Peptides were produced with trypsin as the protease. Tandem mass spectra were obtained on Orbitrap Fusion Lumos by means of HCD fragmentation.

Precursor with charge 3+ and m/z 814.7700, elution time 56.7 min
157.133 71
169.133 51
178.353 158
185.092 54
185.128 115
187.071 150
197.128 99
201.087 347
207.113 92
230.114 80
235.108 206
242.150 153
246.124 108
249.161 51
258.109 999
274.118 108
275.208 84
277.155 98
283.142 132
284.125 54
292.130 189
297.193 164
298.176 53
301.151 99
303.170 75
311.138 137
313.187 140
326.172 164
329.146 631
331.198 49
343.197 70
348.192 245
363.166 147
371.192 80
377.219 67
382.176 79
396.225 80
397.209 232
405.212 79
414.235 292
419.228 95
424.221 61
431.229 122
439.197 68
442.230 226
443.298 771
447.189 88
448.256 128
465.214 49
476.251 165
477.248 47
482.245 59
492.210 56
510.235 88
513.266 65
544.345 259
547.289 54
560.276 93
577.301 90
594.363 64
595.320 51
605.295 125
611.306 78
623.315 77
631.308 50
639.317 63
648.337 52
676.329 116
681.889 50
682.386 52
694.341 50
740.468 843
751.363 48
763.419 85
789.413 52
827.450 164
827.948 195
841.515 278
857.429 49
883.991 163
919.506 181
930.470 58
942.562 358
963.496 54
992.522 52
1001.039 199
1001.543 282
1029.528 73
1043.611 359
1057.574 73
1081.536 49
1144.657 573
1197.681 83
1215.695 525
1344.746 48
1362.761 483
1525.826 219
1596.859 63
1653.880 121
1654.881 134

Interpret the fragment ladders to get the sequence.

Precursor record: m/z 814.7700 | charge 3+ | neutral mass 2441.288 Da.

y series, read from the C-terminus, beginning at water plus a proton (19.018):
y2 275.208: +256.190 = a mass that would fit K + K
y4 443.298: +168.090 = a gap consistent with A + P
y5 544.345: +101.047 = T
y7 740.468: +196.123 = a gap consistent with P + V
y8 841.515: +101.047 = T
y9 942.562: +101.047 = T
y10 1043.611: +101.049 = T
y11 1144.657: +101.046 = T
y12 1215.695: +71.038 = A
y13 1362.761: +147.066 = F
y14 1525.826: +163.065 = Y
y15 1596.859: +71.033 = A
y16 1653.880: +57.021 = G
The gap from the last y ion to the whole peptide (MH+) is 788.42, which corresponds to a stretch that the mass alone does not identify

b series, read from the N-terminus, starting from a proton (1.007):
b ion 258.109: +257.102 = a gap consistent with A + W, or C(+57.02) + P, or E + Q
b ion 329.146: +71.037 = A
b ion 442.230: +113.084 = L/I
b ion 605.295: +163.065 = Y
b ion 676.329: +71.034 = A
b ion 789.413: +113.084 = L/I

These singly charged ions give only part of the sequence: <257.102>ALYALGAYFATTTT<196.123>T<168.090><256.190>. L stands for leucine or isoleucine, which have the same mass.

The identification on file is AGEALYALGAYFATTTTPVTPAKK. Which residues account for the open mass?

The gap of 257.102 is AGE, calculated 257.101.
The gap of 196.123 is PV, calculated 196.121.
The gap of 168.090 is PA, calculated 168.090.
The gap of 256.190 is KK, calculated 256.190.
Its calculated mass is 2441.284 Da, and the precursor gives 2441.288.

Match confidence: 0.99
Assignments: 275.21: y2+, 443.30: y4+, 544.35: y5+, 740.47: y7+, 841.52: y8+, 942.56: y9+, 1043.61: y10+, 1144.66: y11+, 1215.70: y12+, 1362.76: y13+, 681.89: y13++, 1525.83: y14+, 763.42: y14++, 1596.86: y15+, 1653.88: y16+, 827.45: y16++, 883.99: y17++, 919.51: y18++, 1001.04: y19++, 1057.57: y20++, 258.11: b3+, 329.15: b4+, 442.23: b5+, 605.30: b6+, 676.33: b7+, 789.41: b8+, 1197.68: y12-H2O+, 1344.75: y13-H2O+, 992.52: y19-NH3++, 311.14: b4-H2O+, 424.22: b5-H2O+, 230.11: a3+, 301.15: a4+, 414.24: a5+, 577.30: a6+, 648.34: a7+, 157.13: internal-AL-CO, 169.13: internal-PV-CO, 185.13: internal-AL, 187.07: internal-GE, 197.13: internal-PV, 201.09: internal-EA, 207.11: internal-YA-CO, 235.11: internal-YA, 242.15: internal-ALG, 249.16: internal-LY-CO, 277.16: internal-LY, 292.13: internal-GAY, 297.19: internal-PAK, 298.18: internal-TPV, 313.19: internal-ALGA, 348.19: internal-ALY, 371.19: internal-GEAL, 382.18: internal-AYF, 405.21: internal-YALG, 419.23: internal-ALYA, 439.20: internal-GAYF, 594.36: internal-PVTPAK, 682.39: y13++ isotope, 827.95: y16++ isotope, 1001.54: y19++ isotope, 1654.88: y16+ isotope